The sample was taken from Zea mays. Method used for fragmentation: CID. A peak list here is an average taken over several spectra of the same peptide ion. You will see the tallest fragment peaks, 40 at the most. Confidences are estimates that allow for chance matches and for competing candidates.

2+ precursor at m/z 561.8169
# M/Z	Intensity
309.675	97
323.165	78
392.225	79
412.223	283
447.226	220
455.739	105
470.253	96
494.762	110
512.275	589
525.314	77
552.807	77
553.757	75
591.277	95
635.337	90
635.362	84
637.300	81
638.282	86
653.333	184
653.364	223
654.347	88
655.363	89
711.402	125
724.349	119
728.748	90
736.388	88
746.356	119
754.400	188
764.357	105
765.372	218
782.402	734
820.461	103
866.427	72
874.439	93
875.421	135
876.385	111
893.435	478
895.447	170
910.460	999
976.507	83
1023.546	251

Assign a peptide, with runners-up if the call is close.
VLQEQLHQK, probability 99%

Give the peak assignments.
- 412.223: y3
- 447.226: y7-NH3^2+
- 455.739: y7^2+
- 470.253: b4
- 512.275: y8^2+
- 525.314: y4
- 552.807: p-H2O^2+
- 653.364: y5
- 711.402: b6
- 765.372: y6-NH3
- 782.402: y6
- 893.435: y7-NH3
- 910.460: y7
- 976.507: b8
- 1023.546: y8

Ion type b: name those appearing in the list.
b4, b6 and b8.

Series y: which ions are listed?
y3, y4, y5, y6, y7 and y8.

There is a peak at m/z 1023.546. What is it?
Identity of m/z 1023.546: y8 - the last 8 residues (LQEQLHQK), charge 1+.